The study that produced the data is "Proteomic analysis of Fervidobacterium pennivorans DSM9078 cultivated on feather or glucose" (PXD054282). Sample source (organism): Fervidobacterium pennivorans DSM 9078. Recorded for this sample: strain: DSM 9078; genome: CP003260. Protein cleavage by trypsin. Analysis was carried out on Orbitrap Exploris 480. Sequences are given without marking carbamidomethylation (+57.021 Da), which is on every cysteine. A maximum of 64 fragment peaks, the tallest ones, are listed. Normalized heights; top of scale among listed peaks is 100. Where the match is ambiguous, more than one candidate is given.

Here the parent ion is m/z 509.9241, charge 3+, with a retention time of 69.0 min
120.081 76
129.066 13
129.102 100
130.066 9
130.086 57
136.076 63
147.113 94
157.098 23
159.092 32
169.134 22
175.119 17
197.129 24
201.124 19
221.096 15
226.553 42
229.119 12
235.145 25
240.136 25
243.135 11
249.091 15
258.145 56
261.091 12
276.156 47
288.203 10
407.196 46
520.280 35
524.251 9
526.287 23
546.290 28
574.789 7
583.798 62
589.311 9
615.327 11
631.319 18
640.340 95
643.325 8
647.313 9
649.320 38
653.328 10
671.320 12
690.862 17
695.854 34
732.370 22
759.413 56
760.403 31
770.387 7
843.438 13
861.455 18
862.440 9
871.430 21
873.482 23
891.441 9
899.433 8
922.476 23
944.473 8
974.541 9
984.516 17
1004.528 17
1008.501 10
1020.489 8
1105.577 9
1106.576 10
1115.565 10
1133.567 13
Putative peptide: M[+15.9949]TLDRFVEIMEK, 99%
PTMs: oxidation on M1 | Elemental formula: C66H110N16O21S2 | Share of listed intensity explained: 53% | Bond coverage: 9 of 11 | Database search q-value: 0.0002 | Precursor neutral mass: 1526.750 Da
Marked peaks: 147.113 y1, 276.156 y2, 407.196 y3, 520.280 y4, 649.320 y5, 526.287 y8 2+, 583.798 y9 2+, 640.340 y10 2+, 690.862 y11 2+, 249.091 b2, 129.102 y1-H2O, 130.086 y1-NH3, 258.145 y2-H2O, 130.066 y2-NH3 2+, 631.319 y5-H2O, 574.789 y9-H2O 2+, 221.096 a2, 201.124 LD-CO internal, 229.119 LD internal, 243.135 EI internal, 261.091 ME internal, 120.081 imm F